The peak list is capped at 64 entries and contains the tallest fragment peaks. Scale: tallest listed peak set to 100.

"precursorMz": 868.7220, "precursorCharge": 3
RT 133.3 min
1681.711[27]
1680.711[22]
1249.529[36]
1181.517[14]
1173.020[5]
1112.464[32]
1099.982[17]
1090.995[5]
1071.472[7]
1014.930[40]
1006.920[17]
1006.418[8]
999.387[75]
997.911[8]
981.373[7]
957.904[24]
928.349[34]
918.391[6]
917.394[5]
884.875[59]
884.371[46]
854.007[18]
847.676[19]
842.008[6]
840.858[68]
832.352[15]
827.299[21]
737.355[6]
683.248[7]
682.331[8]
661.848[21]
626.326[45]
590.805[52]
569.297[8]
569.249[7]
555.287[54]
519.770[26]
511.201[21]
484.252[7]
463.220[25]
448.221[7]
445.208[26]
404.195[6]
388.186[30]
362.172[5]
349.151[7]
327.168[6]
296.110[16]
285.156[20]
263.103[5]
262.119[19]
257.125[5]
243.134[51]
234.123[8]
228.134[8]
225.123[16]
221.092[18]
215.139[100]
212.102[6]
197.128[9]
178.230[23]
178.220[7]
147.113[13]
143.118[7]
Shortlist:
- EIYGINFSPNGYHIATGSGDNTC[Methylthio]K (confidence 0.99)
Monoisotopic mass: 2603.1421 Da | Explained intensity: 73% | Bond coverage: 16 of 23 | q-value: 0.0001 | Source protein: U4/U6 small nuclear ribonucleoprotein Prp4 (Prpf4, Q9DAW6) | Protein's organism: Mus musculus | Precursor neutral mass: 2603.144 Da
Peak identities: y1 +K at 147.113; y2 +C[Methylthio] at 296.110; y4 +NT at 511.201; y6 +GD at 683.248; y8 +GS at 827.299; y9 +T at 928.349; y10 +A at 999.387; y11 +I at 1112.464; y12 +H at 1249.529; y16 at 1680.711; y16(2+) at 840.858; y17(2+) +S at 884.371; y18(2+) +F at 957.904; y19(2+) +N at 1014.930; y20(2+) +I at 1071.472; y21(2+) +G at 1099.982; y22(2+) +Y at 1181.517; b2 +EI at 243.134; b4 +YG at 463.220; y10-18 at 981.373; y16-17(2+) at 832.352; y19-17(2+) at 1006.418; b2-18 at 225.123; b3-18 at 388.186; b4-18 at 445.208; a2 at 215.139; internal PN at 212.102; internal YG at 221.092; internal IN at 228.134; internal NF-28 at 234.123; internal NF at 262.119; internal GIN at 285.156; internal NFS at 349.151; internal YGIN at 448.221; internal PNGYH at 569.249; internal PNGYHI at 682.331; y17(2+) 13C at 884.875; y19-17(2+) 13C at 1006.920; y16 13C at 1681.711

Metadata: Species sampled: Mus musculus. Sample conditions: strain: TSGFP trophoblast stem cell line; material: trophoblast stem cells; genotype: Tbl1x-3xFlag overexpression; treatment: PD0325901; dose: 3 µM; extract: anti-FLAG co-immunoprecipitation of nuclear extract, on-bead digest; method: Orbitrap Fusion Lumos. Protein digestion was performed with trypsin. How were the ions fragmented? By HCD.